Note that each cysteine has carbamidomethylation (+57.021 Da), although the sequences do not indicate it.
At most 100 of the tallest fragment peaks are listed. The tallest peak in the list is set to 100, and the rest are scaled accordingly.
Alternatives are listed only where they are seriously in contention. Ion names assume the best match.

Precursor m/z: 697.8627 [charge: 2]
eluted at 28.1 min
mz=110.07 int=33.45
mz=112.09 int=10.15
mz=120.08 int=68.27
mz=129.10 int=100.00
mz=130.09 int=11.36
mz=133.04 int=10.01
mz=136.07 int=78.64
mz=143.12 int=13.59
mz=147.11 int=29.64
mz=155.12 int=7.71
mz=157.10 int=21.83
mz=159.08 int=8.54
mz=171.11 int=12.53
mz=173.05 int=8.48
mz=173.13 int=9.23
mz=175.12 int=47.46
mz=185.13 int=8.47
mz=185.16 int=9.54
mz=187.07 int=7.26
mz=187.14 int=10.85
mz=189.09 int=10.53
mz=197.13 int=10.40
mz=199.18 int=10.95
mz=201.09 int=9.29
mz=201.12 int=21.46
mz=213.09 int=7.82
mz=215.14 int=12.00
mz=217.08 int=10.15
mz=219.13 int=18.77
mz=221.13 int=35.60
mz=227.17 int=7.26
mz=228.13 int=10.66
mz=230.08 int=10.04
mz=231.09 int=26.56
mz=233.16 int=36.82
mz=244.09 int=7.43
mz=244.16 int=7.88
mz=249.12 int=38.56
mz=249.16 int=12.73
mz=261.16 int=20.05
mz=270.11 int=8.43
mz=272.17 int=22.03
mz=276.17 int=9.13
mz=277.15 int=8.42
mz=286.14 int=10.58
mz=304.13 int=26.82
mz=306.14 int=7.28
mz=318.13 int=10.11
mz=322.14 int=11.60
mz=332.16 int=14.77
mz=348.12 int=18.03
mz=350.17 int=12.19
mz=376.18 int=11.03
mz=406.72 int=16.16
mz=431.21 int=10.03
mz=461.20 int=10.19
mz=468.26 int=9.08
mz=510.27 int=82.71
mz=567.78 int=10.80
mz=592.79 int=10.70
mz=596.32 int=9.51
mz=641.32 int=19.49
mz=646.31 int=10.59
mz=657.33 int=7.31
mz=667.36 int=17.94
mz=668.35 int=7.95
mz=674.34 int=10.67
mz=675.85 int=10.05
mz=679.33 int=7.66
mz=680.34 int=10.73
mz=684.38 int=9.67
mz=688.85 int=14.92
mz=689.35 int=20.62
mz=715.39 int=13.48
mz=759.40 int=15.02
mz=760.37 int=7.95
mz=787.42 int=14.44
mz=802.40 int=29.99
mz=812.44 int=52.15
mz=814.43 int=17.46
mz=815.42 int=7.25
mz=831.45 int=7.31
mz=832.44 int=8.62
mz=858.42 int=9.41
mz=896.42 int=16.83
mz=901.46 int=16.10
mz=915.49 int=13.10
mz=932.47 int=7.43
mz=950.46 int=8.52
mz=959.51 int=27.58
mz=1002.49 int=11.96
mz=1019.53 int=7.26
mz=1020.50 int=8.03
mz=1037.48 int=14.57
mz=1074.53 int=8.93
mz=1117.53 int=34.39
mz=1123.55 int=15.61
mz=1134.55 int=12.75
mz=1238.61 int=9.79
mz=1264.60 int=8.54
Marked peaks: 112.09 -> imm. R-NH3, 120.08 -> imm. F, 175.12 -> y1, 233.16 -> a2, 261.16 -> b2, 272.17 -> y2, 306.14 -> int(SFA), 376.18 -> b3, 468.26 -> y4-NH3, 510.27 -> y9++, 567.78 -> y10++, 596.32 -> y5-NH3, 641.32 -> y11++, 667.36 -> y6-NH3, 684.38 -> y6, 688.85 -> prec-H2O++, 689.35 -> prec-NH3++, 814.43 -> y7-NH3, 831.45 -> y7, 901.46 -> y8-NH3, 1002.49 -> y9-NH3, 1019.53 -> y9, 1117.53 -> y10-NH3, 1123.55 -> b10, 1134.55 -> y10, 1264.60 -> y11-NH3
Match: LFDTSFAQGRPR
Assignment confidence: very high, 99%
Molecular formula: C62H95N19O18; Explained intensity: 32%; Backbone bonds with an ion: 7 of 11; Stretches of unproven order: T4-S5, A7-R10

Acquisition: Experimental condition: organism: human gut metagenome; material: feces (ex vivo cultured gut microbiota). Enzymatic digestion was performed using trypsin. Measured on Orbitrap Exploris 480 (HCD).